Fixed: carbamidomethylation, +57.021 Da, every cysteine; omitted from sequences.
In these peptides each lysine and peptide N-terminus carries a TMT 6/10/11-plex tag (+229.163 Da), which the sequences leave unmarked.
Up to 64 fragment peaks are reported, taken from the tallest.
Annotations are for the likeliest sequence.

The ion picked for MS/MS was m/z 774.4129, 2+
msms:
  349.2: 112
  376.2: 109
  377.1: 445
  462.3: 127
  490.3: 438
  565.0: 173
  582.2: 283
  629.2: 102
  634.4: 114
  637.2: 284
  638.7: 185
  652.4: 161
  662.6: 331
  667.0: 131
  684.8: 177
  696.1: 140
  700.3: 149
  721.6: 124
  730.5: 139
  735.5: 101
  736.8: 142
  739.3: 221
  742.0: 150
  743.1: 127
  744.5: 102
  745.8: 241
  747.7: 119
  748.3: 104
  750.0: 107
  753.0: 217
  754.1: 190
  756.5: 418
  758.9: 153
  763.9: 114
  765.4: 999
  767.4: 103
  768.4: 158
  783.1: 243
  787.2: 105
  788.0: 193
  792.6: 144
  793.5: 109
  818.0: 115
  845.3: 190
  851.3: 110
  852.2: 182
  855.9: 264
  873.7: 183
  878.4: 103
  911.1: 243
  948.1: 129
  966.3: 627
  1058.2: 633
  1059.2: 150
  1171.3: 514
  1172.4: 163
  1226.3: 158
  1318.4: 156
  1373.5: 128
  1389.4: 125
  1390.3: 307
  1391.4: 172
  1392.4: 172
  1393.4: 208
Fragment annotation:
y4 582.2
y5 696.1
y6 783.1
y7 911.1
y8 1058.2
y9 1171.3
b1 377.1
b2 490.3
b3 637.2
b5 852.2
b6 966.3
b8 1226.3
b9 1373.5
y4-NH3 565.0
b4-NH3 748.3
a2 462.3
p-H2O++ 765.4
y8 iso1 1059.2
y9 iso1 1172.4
What it could be:
* FIFQSNPYFR - high
Molecular formula: C73[13C]4H107N16[15N]O17
Calculated mass: 1546.8135 Da
Cleavages seen: 8 of 9
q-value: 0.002
Source protein: Testis-specific Y-encoded-like protein 4 (Tspyl4, Q8VD63)
Protein's organism: Mus musculus
Neutral mass: 1546.811 Da

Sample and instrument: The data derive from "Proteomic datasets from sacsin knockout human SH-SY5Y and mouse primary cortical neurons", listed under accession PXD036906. The sample derives from Mus musculus. The proteins had been digested by trypsin. These are CID spectra. Fragment m/z values are accurate only to about 0.5.